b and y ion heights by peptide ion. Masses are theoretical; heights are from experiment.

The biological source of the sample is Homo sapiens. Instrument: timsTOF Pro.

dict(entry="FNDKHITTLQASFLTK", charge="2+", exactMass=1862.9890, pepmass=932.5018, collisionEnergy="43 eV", peakList={361.245: (56.0, "y3"), 377.146: (77.3, "b3"), 505.241: (100.0, "b4"), 508.313: (32.0, "y4"), 595.345: (60.0, "y5"), 642.299: (14.7, "b5"), 666.382: (96.0, "y6"), 755.383: (76.0, "b6"), 794.441: (30.7, "y7"), 856.431: (45.3, "b7"), 907.525: (33.3, "y8"), 957.479: (37.3, "b8"), 1008.572: (33.3, "y9"), 1109.620: (38.7, "y10"), 1198.621: (64.0, "b10"), 1269.659: (33.3, "b11"), 1359.763: (29.3, "y12"), 1503.759: (30.7, "b13")})

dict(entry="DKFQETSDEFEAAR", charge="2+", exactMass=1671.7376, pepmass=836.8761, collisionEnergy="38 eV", peakList={244.129: (34.1, "b2"), 246.156: (26.7, "y2"), 317.193: (19.6, "y3"), 391.198: (30.7, "b3"), 446.236: (15.9, "y4"), 519.256: (20.4, "b4"), 593.304: (19.3, "y5"), 648.299: (27.0, "b5"), 722.347: (29.6, "y6"), 749.346: (17.8, "b6"), 836.378: (35.5, "b7"), 837.374: (100.0, "y7"), 924.406: (15.6, "y8"), 951.405: (3.7, "b8"), 1025.453: (52.2, "y9"), 1154.496: (4.1, "y10"), 1227.516: (15.2, "b10"), 1429.623: (4.1, "y12")})

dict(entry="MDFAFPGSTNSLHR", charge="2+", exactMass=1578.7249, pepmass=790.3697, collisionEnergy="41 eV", peakList={247.075: (32.2, "b2"), 312.178: (10.2, "y2"), 394.143: (44.1, "b3"), 425.262: (18.8, "y3"), 465.180: (36.9, "b4"), 512.294: (2.6, "y4"), 612.249: (13.4, "b5"), 626.337: (10.9, "y5"), 709.301: (2.6, "b6"), 727.385: (13.9, "y6"), 814.417: (6.0, "y7"), 853.355: (5.3, "b8"), 871.438: (37.1, "y8"), 954.403: (11.1, "b9"), 968.491: (100.0, "y9"), 1115.559: (11.7, "y10"), 1186.596: (8.5, "y11"), 1333.665: (5.1, "y12")})

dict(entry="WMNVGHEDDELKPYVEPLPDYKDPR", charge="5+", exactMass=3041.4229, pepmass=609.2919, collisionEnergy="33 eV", peakList={272.172: (100.0, "y2"), 318.127: (3.5, "b2"), 339.682: (29.2, "y5^2+"), 387.199: (19.1, "y3"), 445.722: (9.0, "y7^2+"), 485.198: (11.8, "b8^2+"), 515.294: (27.8, "y4"), 588.260: (3.5, "b5"), 615.312: (10.4, "y10^2+"), 678.357: (21.9, "y5"), 725.319: (10.8, "b6"), 793.384: (9.4, "y6"), 794.904: (9.7, "y13^2+"), 857.880: (9.0, "b14^2+"), 890.437: (22.9, "y7"), 969.388: (19.4, "b8"), 1003.521: (3.5, "y8"), 1084.415: (21.2, "b9"), 1100.573: (19.1, "y9"), 1213.458: (13.9, "b10")})

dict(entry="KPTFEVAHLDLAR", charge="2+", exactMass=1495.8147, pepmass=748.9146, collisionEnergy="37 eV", peakList={226.155: (17.3, "b2"), 327.203: (40.7, "b3"), 359.240: (78.4, "y3"), 474.267: (15.4, "y4"), 474.271: (30.2, "b4"), 587.351: (41.4, "y5"), 603.314: (100.0, "b5"), 702.382: (40.7, "b6"), 724.410: (44.4, "y6"), 773.419: (27.8, "b7"), 795.447: (45.7, "y7"), 894.516: (26.5, "y8"), 910.478: (27.8, "b8"), 1023.558: (19.1, "y9"), 1023.562: (44.4, "b9"), 1138.589: (25.3, "b10"), 1170.627: (6.2, "y10"), 1271.674: (13.6, "y11"), 1368.727: (16.7, "y12")})

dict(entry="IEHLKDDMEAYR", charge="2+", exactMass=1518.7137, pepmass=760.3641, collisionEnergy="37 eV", peakList={380.193: (58.3, "b3"), 409.219: (36.8, "y3"), 493.277: (54.2, "b4"), 538.262: (54.2, "y4"), 621.372: (27.8, "b5"), 669.302: (100.0, "y5"), 736.399: (6.9, "b6"), 784.329: (47.9, "y6"), 851.426: (8.3, "b7"), 899.356: (46.5, "y7"), 1027.451: (17.4, "y8"), 1140.535: (18.1, "y9"), 1277.594: (17.4, "y10")})

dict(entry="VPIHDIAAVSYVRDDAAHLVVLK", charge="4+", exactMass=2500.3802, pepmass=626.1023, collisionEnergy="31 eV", peakList={260.197: (32.3, "y2"), 338.195: (52.0, "b6^2+"), 354.742: (48.0, "y6^2+"), 359.265: (35.3, "y3"), 390.261: (45.1, "y7^2+"), 409.232: (70.6, "b8^2+"), 425.779: (80.4, "y8^2+"), 458.334: (44.1, "y4"), 483.293: (70.6, "y9^2+"), 562.298: (25.5, "b5"), 571.418: (60.8, "y5"), 618.857: (42.2, "y11^2+"), 668.391: (78.4, "y12^2+"), 675.382: (22.5, "b6"), 708.477: (48.0, "y6"), 711.399: (23.5, "b13^2+"), 746.420: (32.3, "b7"), 749.922: (12.7, "y13^2+"), 768.912: (66.7, "b14^2+"), 779.514: (40.2, "y7"), 793.438: (100.0, "y14^2+"), 817.457: (34.3, "b8"), 826.426: (23.5, "b15^2+"), 842.973: (36.3, "y15^2+"), 850.551: (11.8, "y8"), 861.944: (39.2, "b16^2+"), 878.491: (46.1, "y16^2+"), 897.463: (80.4, "b17^2+"), 914.010: (53.9, "y17^2+"), 916.525: (9.8, "b9"), 965.992: (56.9, "b18^2+"), 970.552: (36.3, "y18^2+"), 1022.534: (37.3, "b19^2+"), 1028.065: (10.8, "y19^2+"), 1080.605: (9.8, "y10"), 1096.595: (22.5, "y20^2+"), 1153.137: (48.0, "y21^2+")})